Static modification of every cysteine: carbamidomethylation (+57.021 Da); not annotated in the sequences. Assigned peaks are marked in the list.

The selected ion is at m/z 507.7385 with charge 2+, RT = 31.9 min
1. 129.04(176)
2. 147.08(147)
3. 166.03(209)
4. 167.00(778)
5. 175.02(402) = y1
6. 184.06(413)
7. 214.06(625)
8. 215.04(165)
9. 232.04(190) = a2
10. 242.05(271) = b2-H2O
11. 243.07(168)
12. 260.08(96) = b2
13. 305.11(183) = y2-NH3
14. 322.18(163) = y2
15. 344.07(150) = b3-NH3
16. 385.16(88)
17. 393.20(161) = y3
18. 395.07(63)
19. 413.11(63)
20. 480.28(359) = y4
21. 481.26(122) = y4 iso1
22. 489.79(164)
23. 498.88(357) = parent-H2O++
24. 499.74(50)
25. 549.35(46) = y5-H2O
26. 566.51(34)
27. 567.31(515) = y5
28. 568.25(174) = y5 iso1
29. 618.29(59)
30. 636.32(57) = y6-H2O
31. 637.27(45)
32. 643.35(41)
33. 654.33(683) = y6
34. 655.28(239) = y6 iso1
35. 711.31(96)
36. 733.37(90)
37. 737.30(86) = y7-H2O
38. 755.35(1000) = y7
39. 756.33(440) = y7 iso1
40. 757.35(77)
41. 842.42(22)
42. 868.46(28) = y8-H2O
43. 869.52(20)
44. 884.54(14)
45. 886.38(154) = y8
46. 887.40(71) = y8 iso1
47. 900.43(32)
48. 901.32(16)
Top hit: QMTSSSAFR, 0.99
Error: +2.4 ppm
Explained intensity: 62%
Cleavages seen: 8 of 8
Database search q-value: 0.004
Protein's organism: Danio rerio

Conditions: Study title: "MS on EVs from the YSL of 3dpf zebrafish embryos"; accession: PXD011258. Organism: Danio rerio. The study characterises extracellular vesicles (exosomes) in zebrafish using CD63-pHluorin as a marker. EVs from cultured zebrafish fibroblasts were profiled first. Then EVs from dissociated 3 dpf embryos expressing CD63-pHluorin in the yolk syncytial layer were enriched by GFP-trap and compared with a background pull-down from non-expressing control embryos. Digestion: trypsin. MS/MS on LTQ Orbitrap, fragmentation by HCD. Fragment tolerance: 0.5 m/z.